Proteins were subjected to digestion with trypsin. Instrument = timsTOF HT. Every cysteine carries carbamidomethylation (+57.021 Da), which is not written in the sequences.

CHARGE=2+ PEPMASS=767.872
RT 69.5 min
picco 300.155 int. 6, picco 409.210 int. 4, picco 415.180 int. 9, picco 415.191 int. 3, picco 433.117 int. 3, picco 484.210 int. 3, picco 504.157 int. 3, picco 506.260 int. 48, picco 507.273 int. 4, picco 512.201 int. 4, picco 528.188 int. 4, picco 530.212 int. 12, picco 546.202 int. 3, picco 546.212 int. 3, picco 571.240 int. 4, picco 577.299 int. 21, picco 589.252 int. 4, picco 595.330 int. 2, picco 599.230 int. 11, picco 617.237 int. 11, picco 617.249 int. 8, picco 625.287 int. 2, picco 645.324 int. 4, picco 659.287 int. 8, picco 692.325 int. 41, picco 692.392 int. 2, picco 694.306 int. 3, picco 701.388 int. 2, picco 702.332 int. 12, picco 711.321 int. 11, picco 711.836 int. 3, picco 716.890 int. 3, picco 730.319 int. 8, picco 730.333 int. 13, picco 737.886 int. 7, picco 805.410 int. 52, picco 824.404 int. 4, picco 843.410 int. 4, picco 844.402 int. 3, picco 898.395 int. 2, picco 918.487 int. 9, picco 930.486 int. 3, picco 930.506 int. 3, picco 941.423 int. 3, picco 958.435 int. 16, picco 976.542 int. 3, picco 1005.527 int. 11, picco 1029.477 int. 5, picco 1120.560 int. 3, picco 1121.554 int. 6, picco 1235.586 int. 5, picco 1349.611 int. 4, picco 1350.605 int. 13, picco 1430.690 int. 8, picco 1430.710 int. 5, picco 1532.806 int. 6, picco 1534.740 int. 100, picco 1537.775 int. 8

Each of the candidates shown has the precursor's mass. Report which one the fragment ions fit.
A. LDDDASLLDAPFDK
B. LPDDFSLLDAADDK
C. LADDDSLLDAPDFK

C. b and y ion matches: 14 for A, 1 for B and 19 for C.

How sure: 0.99
Peaks accounted for:
b3: 300.155
y3: 409.210
b4: 415.180
y4: 506.260
b5-18: 512.201
b5: 530.212
y5: 577.299
b6-18: 599.230
b6: 617.237
y6: 692.325
y13-18^2+: 702.332
y13^2+: 711.321
b7: 730.319
y7: 805.410
b8: 843.410
y8: 918.487
b9: 958.435
y9: 1005.527
b10: 1029.477
y10: 1120.560
y11: 1235.586
y12: 1350.605